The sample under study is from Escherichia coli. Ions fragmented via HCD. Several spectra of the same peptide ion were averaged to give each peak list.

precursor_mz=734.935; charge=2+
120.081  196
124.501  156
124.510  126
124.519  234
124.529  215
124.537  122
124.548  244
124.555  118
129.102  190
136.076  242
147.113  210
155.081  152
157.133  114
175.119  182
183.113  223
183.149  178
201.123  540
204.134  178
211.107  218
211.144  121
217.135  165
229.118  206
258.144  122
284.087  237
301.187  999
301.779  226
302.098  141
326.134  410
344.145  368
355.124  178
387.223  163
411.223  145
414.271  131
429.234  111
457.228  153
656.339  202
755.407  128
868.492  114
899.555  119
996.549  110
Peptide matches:
1. EVDIIVTTALIPGK (prob. 99%)
Mods: none | Chemical formula: C67H117N15O21 | Matched intensity: 53% | Bond coverage: 8 of 13
Fragment matches: {"y1-H2O+": 129.102, "y1+": 147.113, "internal PG": 155.081, "internal IP-CO": 183.149, "a2+": 201.123, "y2+": 204.134, "b2-H2O+": 211.107, "internal IP": 211.144, "b2+": 229.118, "y3+": 301.187, "b3-H2O+": 326.134, "b3+": 344.145, "internal TTAL": 387.223, "y4+": 414.271, "a4+": 429.234, "b4+": 457.228, "y9+": 899.555}